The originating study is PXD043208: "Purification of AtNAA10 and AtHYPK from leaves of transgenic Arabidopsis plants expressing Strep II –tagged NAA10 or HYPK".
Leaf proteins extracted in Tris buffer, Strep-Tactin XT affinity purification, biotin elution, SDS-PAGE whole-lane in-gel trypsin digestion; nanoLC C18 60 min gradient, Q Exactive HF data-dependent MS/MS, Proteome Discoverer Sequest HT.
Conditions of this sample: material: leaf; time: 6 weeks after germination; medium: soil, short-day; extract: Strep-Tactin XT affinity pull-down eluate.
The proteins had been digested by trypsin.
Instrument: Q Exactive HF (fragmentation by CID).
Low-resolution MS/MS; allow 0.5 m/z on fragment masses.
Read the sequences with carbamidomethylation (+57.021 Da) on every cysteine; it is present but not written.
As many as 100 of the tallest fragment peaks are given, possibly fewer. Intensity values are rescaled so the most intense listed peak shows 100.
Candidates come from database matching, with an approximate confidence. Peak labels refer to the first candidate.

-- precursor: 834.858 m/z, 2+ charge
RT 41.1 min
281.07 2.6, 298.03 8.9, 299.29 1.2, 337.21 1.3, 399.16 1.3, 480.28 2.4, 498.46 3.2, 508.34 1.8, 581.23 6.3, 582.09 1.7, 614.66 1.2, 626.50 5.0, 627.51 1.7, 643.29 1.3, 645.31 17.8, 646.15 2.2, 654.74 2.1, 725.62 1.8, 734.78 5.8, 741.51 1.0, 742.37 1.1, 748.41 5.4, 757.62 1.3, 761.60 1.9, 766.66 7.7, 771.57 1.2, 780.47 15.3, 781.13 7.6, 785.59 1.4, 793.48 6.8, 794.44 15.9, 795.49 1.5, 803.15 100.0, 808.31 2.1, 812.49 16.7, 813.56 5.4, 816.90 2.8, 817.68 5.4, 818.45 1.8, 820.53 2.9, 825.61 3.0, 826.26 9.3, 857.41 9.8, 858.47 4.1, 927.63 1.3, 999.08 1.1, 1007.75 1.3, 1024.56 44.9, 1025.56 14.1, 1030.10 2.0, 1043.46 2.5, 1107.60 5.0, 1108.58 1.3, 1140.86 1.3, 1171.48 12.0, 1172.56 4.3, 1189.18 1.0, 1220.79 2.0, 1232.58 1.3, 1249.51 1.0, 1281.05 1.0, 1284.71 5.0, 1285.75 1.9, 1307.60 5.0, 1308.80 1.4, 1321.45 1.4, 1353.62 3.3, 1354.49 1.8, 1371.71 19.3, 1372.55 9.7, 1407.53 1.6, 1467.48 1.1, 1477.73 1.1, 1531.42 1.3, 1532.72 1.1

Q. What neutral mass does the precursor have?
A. (m/z − 1.00728) × 2 = 1667.701 Da.

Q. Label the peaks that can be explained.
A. 626.50 y5 | 812.49 y7 | 1024.56 y9 | 1171.48 y10 | 1284.71 y11 | 1371.71 y12 | 766.66 y13++ | 298.03 b2 | 498.46 b4 | 645.31 b5 | 857.41 b7 | 1043.46 b9 | 794.44 y7-H2O | 1353.62 y12-H2O | 480.28 b4-H2O | 826.26 precursor-H2O++ | 627.51 y5 isotope | 646.15 b5 isotope | 813.56 y7 isotope | 858.47 b7 isotope | 1025.56 y9 isotope | 1172.56 y10 isotope | 1285.75 y11 isotope | 1354.49 y12-H2O isotope | 1372.55 y12 isotope

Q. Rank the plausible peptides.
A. HCSLM[Oxidation]PDSVYNSSR (confidence 0.99)